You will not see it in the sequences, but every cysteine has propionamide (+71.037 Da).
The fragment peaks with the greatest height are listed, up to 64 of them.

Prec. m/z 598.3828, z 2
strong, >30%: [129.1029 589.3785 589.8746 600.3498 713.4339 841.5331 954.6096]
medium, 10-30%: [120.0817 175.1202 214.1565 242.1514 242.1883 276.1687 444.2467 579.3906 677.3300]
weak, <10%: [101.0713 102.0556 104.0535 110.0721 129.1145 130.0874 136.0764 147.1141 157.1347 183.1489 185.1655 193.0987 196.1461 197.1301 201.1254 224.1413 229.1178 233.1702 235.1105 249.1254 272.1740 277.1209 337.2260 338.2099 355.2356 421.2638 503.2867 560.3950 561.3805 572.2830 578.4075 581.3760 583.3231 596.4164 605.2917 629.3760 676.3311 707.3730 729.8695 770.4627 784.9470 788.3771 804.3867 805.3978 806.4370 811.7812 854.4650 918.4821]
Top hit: QLLKLPGGTIR
Confidence: near certain
Elemental formula: C54H98N16O14; Theoretical neutral mass: 1194.7448 Da; Precursor error: +5.2 ppm; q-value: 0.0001; Neutral mass: 1194.751 Da; Stretches of unproven order: Q1-L2, P6-I10
Peak identities:
  101.07 a1
  129.11 R immonium
  175.12 y1
  214.16 a2
  224.14 b2-H2O
  242.15 b2
  242.19 internal-LK
  337.23 b3-H2O
  338.21 b3-NH3
  355.24 b3
  421.26 y8++
  578.41 b5-H2O
  579.39 b5-NH3
  583.32 y6-NH3
  589.38 precursor-H2O++
  589.87 precursor-NH3++
  596.42 b5
  600.35 y6
  713.43 y7
  841.53 y8
  954.61 y9

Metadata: Taxon: Desulfofundulus sp. TPOSR. Sample conditions: strain: TPOSR (DSM 110707); genome: GCF_011393055.1; material: cells; treatment: lactate (20 mM) as electron donor; time: mid-exponential phase. Proteins were cut into peptides with trypsin. Instrument = Orbitrap Exploris 480; fragmentation = HCD.